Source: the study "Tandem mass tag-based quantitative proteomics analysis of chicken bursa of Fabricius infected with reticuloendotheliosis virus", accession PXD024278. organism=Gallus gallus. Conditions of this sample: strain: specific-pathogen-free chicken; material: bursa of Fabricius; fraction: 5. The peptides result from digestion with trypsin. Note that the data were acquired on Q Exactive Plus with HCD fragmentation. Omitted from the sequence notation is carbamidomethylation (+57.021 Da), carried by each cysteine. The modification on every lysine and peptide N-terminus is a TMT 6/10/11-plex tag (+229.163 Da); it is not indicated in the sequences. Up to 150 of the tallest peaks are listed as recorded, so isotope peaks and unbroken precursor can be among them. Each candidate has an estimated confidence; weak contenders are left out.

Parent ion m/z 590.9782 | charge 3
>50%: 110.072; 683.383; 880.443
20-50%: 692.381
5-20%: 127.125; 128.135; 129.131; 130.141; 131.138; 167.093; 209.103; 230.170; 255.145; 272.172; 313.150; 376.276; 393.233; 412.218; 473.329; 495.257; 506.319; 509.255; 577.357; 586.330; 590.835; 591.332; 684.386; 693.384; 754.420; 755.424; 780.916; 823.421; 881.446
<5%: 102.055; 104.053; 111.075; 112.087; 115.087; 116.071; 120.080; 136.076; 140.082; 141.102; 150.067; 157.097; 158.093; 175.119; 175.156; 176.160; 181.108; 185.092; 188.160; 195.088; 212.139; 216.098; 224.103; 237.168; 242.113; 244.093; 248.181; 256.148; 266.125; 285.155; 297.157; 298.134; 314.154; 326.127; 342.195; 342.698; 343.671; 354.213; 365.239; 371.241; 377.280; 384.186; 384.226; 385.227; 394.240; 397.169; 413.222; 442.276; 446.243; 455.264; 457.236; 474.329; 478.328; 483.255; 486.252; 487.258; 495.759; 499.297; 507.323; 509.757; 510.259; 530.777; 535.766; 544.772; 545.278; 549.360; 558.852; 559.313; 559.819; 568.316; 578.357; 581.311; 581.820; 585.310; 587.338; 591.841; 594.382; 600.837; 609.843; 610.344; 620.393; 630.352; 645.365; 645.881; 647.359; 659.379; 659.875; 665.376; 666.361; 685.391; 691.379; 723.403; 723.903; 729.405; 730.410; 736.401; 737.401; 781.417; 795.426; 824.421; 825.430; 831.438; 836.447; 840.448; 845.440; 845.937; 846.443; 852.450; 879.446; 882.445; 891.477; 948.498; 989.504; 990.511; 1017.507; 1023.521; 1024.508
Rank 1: YLADMGHAPSGAVPR, confident, 99%
Modifications: only the fixed ones
Chemical formula: C75[13C]4H124N21[15N]O22S
Monoisotopic mass: 1769.9086 Da
Cleavages seen: 14 of 14
Species: Gallus gallus
Measured neutral mass: 1769.913 Da
Labelled peaks: 110.07 -> H immonium, 683.38 -> y7, 880.44 -> b6, 692.38 -> b4, 881.45 -> b6 iso1, 684.39 -> y7 iso1, 754.42 -> y8, 130.14 -> tag reporter, 129.13 -> tag reporter, 823.42 -> b5, 131.14 -> tag reporter, 128.14 -> tag reporter, 230.17 -> whole tag, 255.15 -> y2-NH3, 586.33 -> y6, 693.38 -> b4 iso1, 313.15 -> internal APSG, 509.26 -> b7²⁺, 167.09 -> internal GH-CO, 272.17 -> y2, 393.23 -> b1, 127.13 -> tag reporter, 506.32 -> b2, 412.22 -> internal PSGAV, 577.36 -> b3, 209.10 -> internal HA, 755.42 -> y8 iso1, 175.12 -> y1, 104.05 -> M immonium, 499.30 -> y5, 824.42 -> b5 iso1, 509.76 -> b7²⁺ iso1, 342.20 -> y7²⁺, 111.08 -> H immonium iso1, 181.11 -> internal HA-CO, 326.13 -> internal MGH, 882.45 -> b6 iso2, 195.09 -> internal GH, 665.38 -> y7-H2O, 544.77 -> b8²⁺, 285.16 -> y6-NH3²⁺, 666.36 -> y7-NH3, 266.13 -> internal GHA, 587.34 -> y6 iso1, 158.09 -> y1-NH3, 1017.51 -> b7, 685.39 -> y7 iso2, 365.24 -> a1, 242.11 -> internal PSG, 112.09 -> R-NH3 immonium, 314.15 -> internal APSG iso1, 185.09 -> internal PS, 795.43 -> a5, 157.10 -> internal PS-CO, 948.50 -> y10, 371.24 -> y3, 510.26 -> b7²⁺ iso2, 342.70 -> y7²⁺ iso1, 413.22 -> internal PSGAV iso1, 136.08 -> Y immonium, 578.36 -> b3 iso1, 507.32 -> b2 iso1, 852.45 -> a6, 256.15 -> y2-NH3 iso1, 442.28 -> y4, 989.50 -> a7, 535.77 -> b8-H2O²⁺, 825.43 -> b5 iso2, 891.48 -> y9, 446.24 -> y9²⁺, 216.10 -> internal SGA, 354.21 -> y3-NH3, 394.24 -> b1 iso1, 545.28 -> b8²⁺ iso1, 224.10 -> internal PSG-H2O, 990.51 -> a7 iso1, 568.32 -> y6-H2O, 549.36 -> a3